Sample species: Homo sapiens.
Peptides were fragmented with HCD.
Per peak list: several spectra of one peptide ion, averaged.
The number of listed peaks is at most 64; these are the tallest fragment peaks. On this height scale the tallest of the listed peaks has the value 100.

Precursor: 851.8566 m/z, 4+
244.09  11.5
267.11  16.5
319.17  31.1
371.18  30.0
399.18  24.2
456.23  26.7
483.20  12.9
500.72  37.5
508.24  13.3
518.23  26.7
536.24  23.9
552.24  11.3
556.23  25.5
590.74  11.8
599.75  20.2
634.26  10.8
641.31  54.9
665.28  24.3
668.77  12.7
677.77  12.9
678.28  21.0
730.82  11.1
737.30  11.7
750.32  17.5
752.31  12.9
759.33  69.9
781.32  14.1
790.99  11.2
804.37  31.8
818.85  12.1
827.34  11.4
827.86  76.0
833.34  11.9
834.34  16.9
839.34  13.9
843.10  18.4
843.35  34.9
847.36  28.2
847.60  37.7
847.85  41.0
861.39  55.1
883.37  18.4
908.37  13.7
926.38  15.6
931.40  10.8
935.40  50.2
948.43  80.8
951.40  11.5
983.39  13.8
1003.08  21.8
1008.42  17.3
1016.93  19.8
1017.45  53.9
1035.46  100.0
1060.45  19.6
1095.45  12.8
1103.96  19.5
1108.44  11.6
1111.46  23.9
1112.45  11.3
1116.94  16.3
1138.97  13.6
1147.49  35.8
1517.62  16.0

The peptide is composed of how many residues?
Length: 34 residues.

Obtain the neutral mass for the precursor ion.
The m/z less the proton mass (1.00728), all multiplied by 4, is 3403.397 Da.

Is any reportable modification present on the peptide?
No, nothing to report.

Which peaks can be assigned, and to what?
y3 = 319.17; y4 = 456.23; y6 = 641.31; y7 = 804.37; y8 = 861.39; y9 = 948.43; y10 = 1035.46; y10²⁺ = 518.23; y15²⁺ = 730.82; y16 = 1517.62; y16²⁺ = 759.33; y17²⁺ = 827.86; y17³⁺ = 552.24; y19²⁺ = 935.40; y20²⁺ = 1016.93; y20³⁺ = 678.28; y21²⁺ = 1060.45; y22²⁺ = 1103.96; y23²⁺ = 1147.49; b4 = 399.18; b5 = 536.24; b6 = 665.28; b7 = 752.31; b8 = 839.34; b9 = 926.38; b10 = 983.39; b11 = 1111.46; b11²⁺ = 556.23; b12²⁺ = 599.75; b23²⁺ = 1116.94; y9-NH3 = 931.40; y10-H2O = 1017.45; y16-H2O²⁺ = 750.32; y17-H2O²⁺ = 818.85; y18-NH3²⁺ = 883.37; y20-NH3²⁺ = 1008.42; y22-NH3²⁺ = 1095.45; y23-NH3²⁺ = 1138.97; b9-H2O = 908.37; b10-H2O²⁺ = 483.20; b12-H2O²⁺ = 590.74; b13-H2O²⁺ = 634.26; b14-H2O²⁺ = 677.77; b23-NH3²⁺ = 1108.44; a4 = 371.18; a5 = 508.24; p-H2O⁴⁺ = 847.36; p-NH3⁴⁺ = 847.60; internal HE = 267.11; p-NH3⁴⁺+i = 847.85; b11+i = 1112.45

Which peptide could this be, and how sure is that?
GFGHHESSSGQSSSYSQHGSGSGHSSGYGQHGSR (confidence 0.99)

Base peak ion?
The peak at m/z 1035.46 is the ion y10, which here means the last 10 residues (SSGYGQHGSR), charge 1+.

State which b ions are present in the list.
b4, b5, b6, b7, b8, b9, b10, b11, b12 and b23.